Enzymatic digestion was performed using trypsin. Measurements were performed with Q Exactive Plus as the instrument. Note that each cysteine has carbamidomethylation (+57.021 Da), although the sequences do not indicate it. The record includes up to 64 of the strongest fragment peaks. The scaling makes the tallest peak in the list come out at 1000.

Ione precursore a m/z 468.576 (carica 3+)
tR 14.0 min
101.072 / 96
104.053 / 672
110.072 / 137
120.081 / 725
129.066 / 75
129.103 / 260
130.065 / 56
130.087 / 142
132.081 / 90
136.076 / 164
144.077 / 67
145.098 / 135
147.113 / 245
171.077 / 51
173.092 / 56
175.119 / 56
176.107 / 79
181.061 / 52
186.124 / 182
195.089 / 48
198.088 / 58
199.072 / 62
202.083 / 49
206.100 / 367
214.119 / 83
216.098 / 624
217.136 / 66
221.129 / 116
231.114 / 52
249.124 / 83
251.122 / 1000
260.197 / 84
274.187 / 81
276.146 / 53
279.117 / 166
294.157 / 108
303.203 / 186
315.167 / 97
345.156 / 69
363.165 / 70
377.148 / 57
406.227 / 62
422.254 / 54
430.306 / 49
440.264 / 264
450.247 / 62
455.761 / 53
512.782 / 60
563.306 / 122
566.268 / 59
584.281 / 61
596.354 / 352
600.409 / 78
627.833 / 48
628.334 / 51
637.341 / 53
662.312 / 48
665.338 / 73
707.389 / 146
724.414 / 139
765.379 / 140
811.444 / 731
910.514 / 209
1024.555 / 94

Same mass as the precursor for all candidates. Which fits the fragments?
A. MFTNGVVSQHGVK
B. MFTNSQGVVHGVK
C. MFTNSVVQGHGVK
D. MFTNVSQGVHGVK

Choice D (MFTNVSQGVHGVK). Series b and y, matched ions: 9 for A, 9 for B, 10 for C and 13 for D.

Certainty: very strong, 99%
Identified fragments: 147.113 (y1), 303.203 (y3), 440.264 (y4), 596.354 (y6), 724.414 (y7), 811.444 (y8), 406.227 (y8²⁺), 910.514 (y9), 455.761 (y9²⁺), 1024.555 (y10), 512.782 (y10²⁺), 563.306 (y11²⁺), 279.117 (b2), 129.103 (y1-H2O), 130.087 (y1-NH3), 422.254 (y4-H2O), 707.389 (y7-NH3), 627.833 (y12-H2O²⁺), 628.334 (y12-NH3²⁺), 251.122 (a2), 186.124 (NV-CO internal), 195.089 (HG internal), 198.088 (TN-H2O internal), 214.119 (NV internal), 216.098 (TN internal), 221.129 (FT-CO internal), 231.114 (FT-H2O internal), 249.124 (FT internal), 294.157 (GVH internal), 315.167 (TNV internal), 345.156 (FTN-H2O internal), 363.165 (FTN internal), 101.072 (imm Q), 104.053 (imm M), 110.072 (imm H), 120.081 (imm F)